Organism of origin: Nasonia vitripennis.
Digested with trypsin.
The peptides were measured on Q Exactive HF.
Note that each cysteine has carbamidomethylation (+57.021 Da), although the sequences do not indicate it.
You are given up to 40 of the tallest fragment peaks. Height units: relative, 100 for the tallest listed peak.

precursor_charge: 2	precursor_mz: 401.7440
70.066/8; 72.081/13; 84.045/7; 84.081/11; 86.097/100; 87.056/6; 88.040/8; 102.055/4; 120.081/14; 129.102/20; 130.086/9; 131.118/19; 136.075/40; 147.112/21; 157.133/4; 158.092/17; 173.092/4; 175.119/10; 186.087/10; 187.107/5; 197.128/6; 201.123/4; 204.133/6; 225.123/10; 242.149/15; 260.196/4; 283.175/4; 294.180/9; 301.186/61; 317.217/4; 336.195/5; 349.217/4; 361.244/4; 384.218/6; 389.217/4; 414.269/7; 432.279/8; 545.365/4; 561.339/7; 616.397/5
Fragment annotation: 147.112 (y1 +K), 204.133 (y2 +G), 301.186 (y3 +P), 414.269 (y4 +L), 561.339 (y5 +F), 242.149 (b2 +LQ), 389.217 (b3 +F), 129.102 (y1-H2O), 130.086 (y1-NH3), 187.107 (y2-NH3), 283.175 (y3-H2O), 225.123 (b2-NH3), 70.066 (imm(P)), 84.045 (imm(Q-NH3)), 84.081 (imm(K-NH3)), 86.097 (imm(L/I)), 120.081 (imm(F))
Peptide call: LQFLPGK
Assignment confidence: very strong
Mods: none | Precursor error: -1.8 ppm | Matched intensity: 61% | Measured neutral mass: 801.473 Da | Residues whose order the peaks leave open: L1-Q2